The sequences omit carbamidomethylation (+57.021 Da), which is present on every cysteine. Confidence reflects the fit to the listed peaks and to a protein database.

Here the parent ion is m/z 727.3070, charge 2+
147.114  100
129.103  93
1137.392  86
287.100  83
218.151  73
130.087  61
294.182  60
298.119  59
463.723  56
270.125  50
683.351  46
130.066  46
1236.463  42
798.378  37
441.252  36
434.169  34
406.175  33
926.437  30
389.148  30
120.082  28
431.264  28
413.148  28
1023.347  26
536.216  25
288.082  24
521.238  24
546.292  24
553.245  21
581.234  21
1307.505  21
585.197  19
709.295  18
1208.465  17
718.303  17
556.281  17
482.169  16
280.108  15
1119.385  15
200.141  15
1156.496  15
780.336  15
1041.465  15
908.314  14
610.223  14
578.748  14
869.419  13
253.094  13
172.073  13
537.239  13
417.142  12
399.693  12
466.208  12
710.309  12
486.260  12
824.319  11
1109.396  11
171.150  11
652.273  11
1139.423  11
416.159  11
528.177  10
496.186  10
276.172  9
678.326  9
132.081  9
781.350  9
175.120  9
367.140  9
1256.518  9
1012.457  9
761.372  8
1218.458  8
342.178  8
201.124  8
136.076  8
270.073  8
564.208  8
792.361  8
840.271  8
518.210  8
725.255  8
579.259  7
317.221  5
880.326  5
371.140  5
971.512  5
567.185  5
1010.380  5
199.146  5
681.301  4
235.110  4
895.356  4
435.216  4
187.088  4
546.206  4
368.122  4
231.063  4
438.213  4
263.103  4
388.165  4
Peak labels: [(147.114, "y1"), (218.151, "y2"), (317.221, "y3"), (431.264, "y4"), (546.292, "y5"), (683.351, "y6"), (342.178, "y6++"), (798.378, "y7"), (399.693, "y7++"), (869.419, "y8"), (435.216, "y8++"), (926.437, "y9"), (463.723, "y9++"), (1041.465, "y10"), (521.238, "y10++"), (1156.496, "y11"), (578.748, "y11++"), (298.119, "b2"), (413.148, "b3"), (528.177, "b4"), (585.197, "b5"), (908.314, "b8"), (1023.347, "b9"), (1137.392, "b10"), (1236.463, "b11"), (1307.505, "b12"), (129.103, "y1-H2O"), (130.087, "y1-NH3"), (200.141, "y2-H2O"), (201.124, "y2-NH3"), (781.350, "y7-NH3"), (280.108, "b2-H2O"), (567.185, "b5-H2O"), (1119.385, "b10-H2O"), (1218.458, "b11-H2O"), (610.223, "b11-NH3++"), (270.125, "a2"), (880.326, "a8"), (1109.396, "a10"), (1208.465, "a11"), (718.303, "parent-H2O++"), (231.063, "int. DD"), (253.094, "int. DH"), (288.082, "int. DDG"), (367.140, "int. HDN"), (368.122, "int. DHD"), (417.142, "int. WDD"), (466.208, "int. HDNV"), (482.169, "int. DHDN")]
ID: (pyro)-QWDDGADHDNVAK
Conf.: 99%
Next best: nothing close
Elemental formula: C61H84N18O24
Error: +6.1 ppm
Bonds covered: 11 of 12
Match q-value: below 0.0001
Residues the ladder does not order: Q1-W2

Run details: Taxonomy: Arabidopsis thaliana. Sample details: strain: Col-0; genotype: wild type; material: seedlings (cotyledons); treatment: lincomycin; time: 6 days after sowing; extract: soluble protein fraction. Enzymatic digestion was performed using trypsin. Measurements were performed with Q Exactive as the instrument.